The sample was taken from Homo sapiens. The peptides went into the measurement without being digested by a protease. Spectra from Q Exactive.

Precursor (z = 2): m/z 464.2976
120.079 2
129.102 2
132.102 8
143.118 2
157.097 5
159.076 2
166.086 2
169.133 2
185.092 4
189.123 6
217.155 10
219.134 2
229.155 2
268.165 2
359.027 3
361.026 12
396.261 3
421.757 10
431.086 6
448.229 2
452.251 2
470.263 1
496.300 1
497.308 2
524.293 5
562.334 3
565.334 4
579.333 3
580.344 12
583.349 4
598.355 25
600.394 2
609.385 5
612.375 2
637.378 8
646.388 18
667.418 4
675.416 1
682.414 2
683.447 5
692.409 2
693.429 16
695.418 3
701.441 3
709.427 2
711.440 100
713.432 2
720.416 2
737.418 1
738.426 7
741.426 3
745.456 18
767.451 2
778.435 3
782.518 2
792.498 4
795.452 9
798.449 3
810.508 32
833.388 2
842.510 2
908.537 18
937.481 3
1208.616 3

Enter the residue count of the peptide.
9 amino acid residues.

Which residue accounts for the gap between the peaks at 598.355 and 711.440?
The distance between the peaks is 113.085, which fits the residue mass of leucine or isoleucine (L/I), 113.084.

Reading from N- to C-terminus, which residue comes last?
Valine (V).

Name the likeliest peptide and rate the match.
KPAVTTLVV (high)

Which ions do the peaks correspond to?
217.155 [y2], 268.165 [int(PAV)], 396.261 [b4], 470.263 [int(PAVTT)], 497.308 [b5], 580.344 [b6-H2O], 583.349 [int(PAVTTL)], 598.355 [b6], 683.447 [a7], 693.429 [b7-H2O], 711.440 [b7], 782.518 [a8], 792.498 [b8-H2O], 810.508 [b8]

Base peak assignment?
The m/z 711.440 peak is b7, meaning the first 7 residues (KPAVTTL), charge 1+.